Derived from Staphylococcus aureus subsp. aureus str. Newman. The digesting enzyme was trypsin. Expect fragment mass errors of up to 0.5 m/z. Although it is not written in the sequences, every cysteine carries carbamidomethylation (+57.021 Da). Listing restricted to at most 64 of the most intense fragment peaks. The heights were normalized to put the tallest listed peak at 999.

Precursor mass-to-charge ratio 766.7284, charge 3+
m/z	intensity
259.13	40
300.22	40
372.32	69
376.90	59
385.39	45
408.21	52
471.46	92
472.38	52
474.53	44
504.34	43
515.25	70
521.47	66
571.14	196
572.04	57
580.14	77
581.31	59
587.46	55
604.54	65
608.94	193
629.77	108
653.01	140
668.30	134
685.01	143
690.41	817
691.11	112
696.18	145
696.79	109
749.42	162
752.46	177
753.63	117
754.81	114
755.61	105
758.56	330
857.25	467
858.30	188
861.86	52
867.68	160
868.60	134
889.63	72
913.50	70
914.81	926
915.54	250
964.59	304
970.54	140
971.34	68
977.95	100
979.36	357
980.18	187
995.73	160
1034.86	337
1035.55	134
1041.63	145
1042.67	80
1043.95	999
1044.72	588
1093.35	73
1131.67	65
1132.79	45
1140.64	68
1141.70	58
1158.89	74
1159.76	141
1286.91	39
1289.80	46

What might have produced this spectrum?
NPTQNISGTQVYQDPAIVQPK
P(correct): 0.99
Lower-ranked matches: none

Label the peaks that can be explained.
y3 at 372.32, y7^2+ at 376.90, y4 at 471.46, b10^2+ at 521.47, b11^2+ or y10-H2O^2+ at 571.14, y10^2+ at 580.14, y11^2+ at 629.77, b6 at 668.30, y7 at 752.46, y8 at 867.68, b9 at 913.50, b17^2+ at 914.81, y9 at 995.73, b10 at 1041.63, b10 isotope at 1042.67, y19^2+ at 1043.95, b11 at 1140.64, b11 isotope at 1141.70, y10 at 1158.89

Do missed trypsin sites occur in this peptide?
Zero missed sites.

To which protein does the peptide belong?
Bifunctional autolysin (atl, P0C5Z8), residues 68 to 88 (not unique: other genes encoding it, 16).

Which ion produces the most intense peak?
What appears at m/z 1043.95 is y19^2+, namely the last 19 residues (TQNISGTQVYQDPAIVQPK), charge 2+.